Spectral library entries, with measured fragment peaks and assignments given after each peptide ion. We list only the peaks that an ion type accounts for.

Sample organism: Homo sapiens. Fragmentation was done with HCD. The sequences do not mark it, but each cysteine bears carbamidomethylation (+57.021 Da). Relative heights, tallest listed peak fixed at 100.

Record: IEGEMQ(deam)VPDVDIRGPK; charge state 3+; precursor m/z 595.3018
102.056 17 immonium E
104.053 17 immonium M
129.102 13 y1-H2O+
147.113 5 y1+
215.139 59 a2+
243.134 39 b2+
298.103 5 EGE-H2O internal
316.113 13 EGE internal
318.113 12 GEM internal
360.159 4 MQ(deam)V internal
392.737 5 y7++
447.154 19 EGEM internal
457.290 3 y4+
498.778 51 y9++
570.371 16 y5+
678.361 4 y12++
696.374 4 PDVDIR internal
771.384 13 y14++
771.884 18 y14++ isotope
784.466 7 y7+
899.499 6 y8+
996.549 100 y9+
1095.617 7 y10+
Certainty: high

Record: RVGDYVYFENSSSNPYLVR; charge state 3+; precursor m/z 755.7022
120.081 60 b2-NH3++
136.076 65 immonium Y
175.119 42 y1+
202.082 10 NS internal
212.102 11 NP internal
226.081 12 EN-H2O internal
233.128 14 PY-CO internal
244.093 3 EN internal
249.123 4 FE-CO internal
261.123 11 PY internal
274.187 25 y2+
277.117 16 FE internal
283.143 18 YF-CO internal
311.138 9 YF internal
324.196 10 y5++
370.242 3 y3-NH3+
374.206 4 PYL internal
387.272 21 y3+
410.216 3 b4-H2O+
411.198 4 b4-NH3+
428.224 39 b4+
473.275 3 PYLV internal
550.334 15 y4+
591.288 30 b5+
630.359 5 y5-NH3+
647.387 100 y5+
662.359 26 a6+
690.356 82 b6+
761.432 25 y6+
825.421 25 a7+
848.460 39 y7+
853.420 81 b7+
935.495 39 y8+
972.495 15 a8+
1000.483 34 b8+
1022.527 19 y9+
1101.537 5 a9+
1119.549 12 y10-NH3+
1129.525 17 b9+
1136.565 13 y10+
Certainty: high